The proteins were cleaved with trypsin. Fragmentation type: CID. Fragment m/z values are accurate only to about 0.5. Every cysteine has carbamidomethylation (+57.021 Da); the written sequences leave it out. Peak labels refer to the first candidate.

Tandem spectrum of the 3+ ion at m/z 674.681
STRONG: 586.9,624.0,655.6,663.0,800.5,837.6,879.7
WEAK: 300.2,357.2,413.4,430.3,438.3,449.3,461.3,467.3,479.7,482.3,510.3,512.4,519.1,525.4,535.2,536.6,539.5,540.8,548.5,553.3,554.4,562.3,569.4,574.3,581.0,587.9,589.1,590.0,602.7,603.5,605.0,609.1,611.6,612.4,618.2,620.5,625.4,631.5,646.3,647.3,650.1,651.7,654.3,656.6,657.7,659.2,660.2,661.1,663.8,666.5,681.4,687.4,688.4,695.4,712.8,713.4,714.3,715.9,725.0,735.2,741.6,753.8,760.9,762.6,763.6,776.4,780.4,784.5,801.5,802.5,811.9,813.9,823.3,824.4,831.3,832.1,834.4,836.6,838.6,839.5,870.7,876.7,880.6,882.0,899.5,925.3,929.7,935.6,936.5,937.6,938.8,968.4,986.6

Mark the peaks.
y4 at 461.3; y5 at 574.3; y6 at 687.4; y7 at 800.5; y8 at 899.5; y9^2+ at 519.1; y12^2+ at 655.6; y14^2+ at 762.6; y15^2+ at 831.3; y16^2+ at 879.7; y16^3+ at 586.9; b6 at 713.4; b10^2+ at 562.3; b6-18 at 695.4; b11-18^2+ at 602.7; y6 13C at 688.4; b6 13C at 714.3; y7 13C at 801.5

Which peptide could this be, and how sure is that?
#1 YTPHVDTGDHVIIINAEK - 99%

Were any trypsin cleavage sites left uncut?
Zero missed sites.

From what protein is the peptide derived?
Large ribosomal subunit protein uL13 (rplM, P70974), residues 45 to 62.

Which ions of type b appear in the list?
b6 and b10.

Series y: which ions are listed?
y4, y5, y6, y7, y8, y9, y12, y14, y15 and y16.